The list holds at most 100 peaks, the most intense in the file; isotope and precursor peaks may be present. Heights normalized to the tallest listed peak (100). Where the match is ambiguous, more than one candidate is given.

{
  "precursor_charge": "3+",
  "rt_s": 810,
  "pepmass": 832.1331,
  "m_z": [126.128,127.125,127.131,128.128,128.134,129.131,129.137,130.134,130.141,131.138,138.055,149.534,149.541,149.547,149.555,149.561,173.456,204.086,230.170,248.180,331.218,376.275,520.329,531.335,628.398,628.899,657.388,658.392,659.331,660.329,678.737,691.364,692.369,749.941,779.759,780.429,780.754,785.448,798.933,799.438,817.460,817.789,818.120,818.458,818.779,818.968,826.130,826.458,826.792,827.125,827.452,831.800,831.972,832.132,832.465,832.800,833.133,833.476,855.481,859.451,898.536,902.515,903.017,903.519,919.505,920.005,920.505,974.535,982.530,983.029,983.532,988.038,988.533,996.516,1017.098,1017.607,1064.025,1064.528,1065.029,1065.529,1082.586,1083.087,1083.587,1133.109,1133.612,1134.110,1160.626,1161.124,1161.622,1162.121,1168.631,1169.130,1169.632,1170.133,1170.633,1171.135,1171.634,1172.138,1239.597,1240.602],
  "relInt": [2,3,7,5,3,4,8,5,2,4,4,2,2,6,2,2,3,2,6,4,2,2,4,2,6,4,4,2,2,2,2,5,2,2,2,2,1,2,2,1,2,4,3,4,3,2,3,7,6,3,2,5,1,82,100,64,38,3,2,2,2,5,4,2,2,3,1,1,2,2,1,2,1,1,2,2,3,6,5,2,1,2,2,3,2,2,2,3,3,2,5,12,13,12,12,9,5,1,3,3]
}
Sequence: (+229.16)-TSLC(+57.02)PAHQDK(+229.16)LQHGSK(+229.16) (high)
Modified residues: a TMT 6/10/11-plex tag on the N-terminus, carbamidomethylation on C4, a TMT 6/10/11-plex tag on K10 and a TMT 6/10/11-plex tag on K16; Elemental formula: C99[13C]12H183N28[15N]3O31S; Calculated monoisotopic mass: 2493.3731 Da; Bond coverage: 11 of 15; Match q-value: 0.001; Neutral mass: 2493.377 Da; Residues the ladder does not order: S2-L3, P5-A6, Q8-D9, G14-S15
Assignments: 126.128 (reporter ion); 127.125 (reporter ion); 127.131 (reporter ion); 128.128 (reporter ion); 128.134 (reporter ion); 129.131 (reporter ion); 129.137 (reporter ion); 130.134 (reporter ion); 130.141 (reporter ion); 131.138 (reporter ion); 230.170 (whole tag); 331.218 (b1+); 376.275 (y1+); 520.329 (y3+); 531.335 (b3+); 628.398 (y7++); 628.899 (y7++ isotope); 657.388 (y4+); 658.392 (y4+ isotope); 691.364 (b4+); 692.369 (b4+ isotope); 749.941 (y9++); 785.448 (y5+); 798.933 (b10++); 799.438 (b10++ isotope); 826.130 (p-H2O+++); 826.458 (p-NH3+++); 826.792 (p-NH3+++ isotope); 827.125 (p-NH3+++ 2nd isotope); 832.132 (p+++); 832.465 (p+++ isotope); 832.800 (p+++ 2nd isotope); 833.133 (p+++ 3rd isotope); 855.481 (b11++); 859.451 (b6+); 898.536 (y6+); 902.515 (y12++); 903.017 (y12++ isotope); 903.519 (y12++ 2nd isotope); 919.505 (b12++); 920.005 (b12++ isotope); 920.505 (b12++ 2nd isotope); 982.530 (y13++); 983.029 (y13++ isotope); 983.532 (y13++ 2nd isotope); 988.038 (b13++); 988.533 (b13++ isotope); 996.516 (b7+); 1082.586 (y15++); 1083.087 (y15++ isotope); 1083.587 (y15++ 2nd isotope); 1239.597 (b9+); 1240.602 (b9+ isotope)

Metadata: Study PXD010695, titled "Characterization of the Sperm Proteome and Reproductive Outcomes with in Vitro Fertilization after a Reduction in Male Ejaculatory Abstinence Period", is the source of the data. Source species: Homo sapiens. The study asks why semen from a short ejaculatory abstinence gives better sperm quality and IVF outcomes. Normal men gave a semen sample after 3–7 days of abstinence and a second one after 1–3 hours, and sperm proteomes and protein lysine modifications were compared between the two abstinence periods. Recorded for this sample: material: sperm from semen; clinical group: normal. The peptides come from proteins digested with trypsin. Which instrument and fragmentation? Orbitrap Fusion and HCD.